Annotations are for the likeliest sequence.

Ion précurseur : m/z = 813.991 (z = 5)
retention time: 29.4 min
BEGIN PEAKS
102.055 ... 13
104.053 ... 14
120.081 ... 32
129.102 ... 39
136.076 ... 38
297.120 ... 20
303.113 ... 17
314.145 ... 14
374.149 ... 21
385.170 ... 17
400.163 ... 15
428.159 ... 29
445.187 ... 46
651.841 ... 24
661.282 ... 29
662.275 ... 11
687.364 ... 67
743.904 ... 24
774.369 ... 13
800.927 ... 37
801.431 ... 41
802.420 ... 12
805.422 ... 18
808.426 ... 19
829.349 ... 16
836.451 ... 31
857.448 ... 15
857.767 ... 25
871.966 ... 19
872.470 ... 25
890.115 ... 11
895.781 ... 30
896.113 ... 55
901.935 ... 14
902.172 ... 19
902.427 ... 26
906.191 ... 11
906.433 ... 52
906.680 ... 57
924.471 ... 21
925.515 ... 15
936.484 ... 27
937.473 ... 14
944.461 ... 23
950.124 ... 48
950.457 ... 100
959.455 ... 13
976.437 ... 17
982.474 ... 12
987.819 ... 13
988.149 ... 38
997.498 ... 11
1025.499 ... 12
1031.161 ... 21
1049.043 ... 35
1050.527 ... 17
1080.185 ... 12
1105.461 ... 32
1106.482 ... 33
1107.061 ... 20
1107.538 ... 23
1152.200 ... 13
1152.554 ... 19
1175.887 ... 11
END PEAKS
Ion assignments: y25+++ isotope 950.457 | y12++ 687.364 | y24+++ isotope 896.113 | y25+++ 950.124 | b5+ 445.187 | y14++ isotope 801.431 | y1-H2O+ 129.102 | y26+++ isotope 988.149 | imm. Y 136.076 | y14++ 800.927 | y19++ 1049.043 | imm. F 120.081 | b11+ 1105.461 | y15++ 836.451 | y24+++ 895.781 | internal-PATDFE 661.282 | b5-NH3+ 428.159 | y17++ 936.484 | y16++ isotope 872.470 | y13++ 743.904 | y11++ 651.841 | b4+ 374.149 | y16++ 871.966 | internal-PATD 385.170 | b3+ 303.113 | b9+ 829.349 | internal-GNAA 314.145 | imm. M 104.053 | imm. E 102.055 | y26+++ 987.819
ID: MGNAAPATDFEIYDTEKDPQEAANLAASRPDLQEKMK
Match confidence: fairly confident
Mods: none | Theoretical neutral mass: 4064.9096 Da | Matched intensity: 60% | Bond coverage: 15 of 36 | Species: Akkermansia muciniphila | Precursor neutral mass: 4064.919 Da

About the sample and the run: Sample source (organism): Akkermansia muciniphila ATCC BAA-835. Sample details: strain: MucT (ATCC BAA-835); material: cells; medium: basal medium; treatment: vehicle control; time: 21 h. Digested with trypsin. Precursors were fragmented using HCD; instrument: Orbitrap Exploris 480.